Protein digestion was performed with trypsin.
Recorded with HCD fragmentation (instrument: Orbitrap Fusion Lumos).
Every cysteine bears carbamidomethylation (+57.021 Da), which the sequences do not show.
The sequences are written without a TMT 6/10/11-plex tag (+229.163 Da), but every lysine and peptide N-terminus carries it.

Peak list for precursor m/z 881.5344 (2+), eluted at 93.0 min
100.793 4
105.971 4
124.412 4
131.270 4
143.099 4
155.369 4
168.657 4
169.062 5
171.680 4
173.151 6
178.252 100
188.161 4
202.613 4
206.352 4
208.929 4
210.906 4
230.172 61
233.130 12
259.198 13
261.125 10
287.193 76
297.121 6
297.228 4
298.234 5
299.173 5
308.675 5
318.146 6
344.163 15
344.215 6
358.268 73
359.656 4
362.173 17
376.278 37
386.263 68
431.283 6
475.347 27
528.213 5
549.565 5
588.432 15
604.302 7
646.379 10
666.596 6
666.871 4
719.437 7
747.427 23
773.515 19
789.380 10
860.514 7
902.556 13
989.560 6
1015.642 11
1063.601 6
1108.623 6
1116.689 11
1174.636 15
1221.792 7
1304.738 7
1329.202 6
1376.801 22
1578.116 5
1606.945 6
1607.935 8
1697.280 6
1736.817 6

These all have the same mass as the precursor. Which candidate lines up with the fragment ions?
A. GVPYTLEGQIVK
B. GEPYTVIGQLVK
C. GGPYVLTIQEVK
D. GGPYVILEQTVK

The answer is A. A count of matched b and y ions gives 15 for A, 7 for B, 4 for C and 4 for D.

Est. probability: 0.99
Matched peaks:
376.278  y1
475.347  y2
588.432  y3
773.515  y5
902.556  y6
1015.642  y7
1116.689  y8
1376.801  y10
287.193  b1
386.263  b2
646.379  b4
747.427  b5
860.514  b6
989.560  b7
1174.636  b9
259.198  a1
358.268  a2
719.437  a5
233.130  internal PY-CO
261.125  internal PY
299.173  internal GQI
344.163  internal PYT-H2O
362.173  internal PYT
604.302  internal PYTLE
230.172  cleaved tag